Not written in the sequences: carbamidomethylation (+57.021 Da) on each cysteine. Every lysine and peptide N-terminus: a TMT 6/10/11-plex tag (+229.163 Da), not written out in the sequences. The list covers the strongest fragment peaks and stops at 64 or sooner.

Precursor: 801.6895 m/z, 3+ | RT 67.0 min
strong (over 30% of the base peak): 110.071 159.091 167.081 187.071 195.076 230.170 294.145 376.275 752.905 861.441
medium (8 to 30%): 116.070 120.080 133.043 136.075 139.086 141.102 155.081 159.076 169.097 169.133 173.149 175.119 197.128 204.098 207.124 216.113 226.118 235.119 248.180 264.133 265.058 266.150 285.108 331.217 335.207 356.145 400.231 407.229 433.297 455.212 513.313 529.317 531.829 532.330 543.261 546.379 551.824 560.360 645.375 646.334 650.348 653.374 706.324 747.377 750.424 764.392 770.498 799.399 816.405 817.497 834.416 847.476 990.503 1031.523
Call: NSTGGTSVGWDS[Phospho]PPAS[Phospho]PLQR, probability 90%
Calculated mass: 2402.0508 Da | Share of listed intensity explained: 24% | Bonds covered: 6 of 19 | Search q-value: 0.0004 | Protein: Alpha-1-syntrophin (SNTA1, Q13424) | Position in protein: 178-197 | Organism: Homo sapiens | Order not shown by the fragments: N1-G5, V8-G9, W10-S16, P17-Q19
Ions assigned: 159.091 -> imm(W) | 175.119 -> y1 | 230.170 -> whole tag | 513.313 -> y4 | 646.334 -> b5 | 653.374 -> y6-98 | 747.377 -> b6 | 750.424 -> y7-98 | 816.405 -> b7-18 | 834.416 -> b7 | 847.476 -> y8-98 | 990.503 -> b9

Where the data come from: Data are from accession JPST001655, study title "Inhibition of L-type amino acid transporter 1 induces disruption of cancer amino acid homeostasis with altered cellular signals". Organism: Homo sapiens. Sample conditions: material: biliary tract cancer cells; strain: KKU-100; time: 15 min; extract: Fe(III)-IMAC phosphopeptide enrichment. Proteins were digested with trypsin. MS/MS acquired on Q Exactive.